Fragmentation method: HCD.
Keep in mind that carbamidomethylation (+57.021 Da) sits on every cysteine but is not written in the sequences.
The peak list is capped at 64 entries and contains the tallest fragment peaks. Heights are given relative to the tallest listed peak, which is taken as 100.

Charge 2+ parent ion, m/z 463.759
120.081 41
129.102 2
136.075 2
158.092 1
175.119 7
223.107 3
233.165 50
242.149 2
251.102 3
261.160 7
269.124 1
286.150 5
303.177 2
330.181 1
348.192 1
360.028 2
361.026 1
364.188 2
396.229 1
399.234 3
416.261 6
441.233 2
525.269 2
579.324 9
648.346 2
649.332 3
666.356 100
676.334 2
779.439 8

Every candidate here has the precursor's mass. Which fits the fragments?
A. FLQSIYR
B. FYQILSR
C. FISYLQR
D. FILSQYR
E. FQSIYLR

FISYLQR, choice C. Match counts for b and y ions: 4 for A, 2 for B, 8 for C, 4 for D and 2 for E.

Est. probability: 99%
Marked peaks:
120.081 → immonium F
136.075 → immonium Y
158.092 → y1-NH3
175.119 → y1
223.107 → internal SY-CO
233.165 → a2
242.149 → internal LQ
251.102 → internal SY
261.160 → b2
286.150 → y2-NH3
303.177 → y2
330.181 → b3-H2O
348.192 → b3
364.188 → internal ISY
399.234 → y3-NH3
416.261 → y3
579.324 → y4
648.346 → y5-H2O
649.332 → y5-NH3
666.356 → y5
779.439 → y6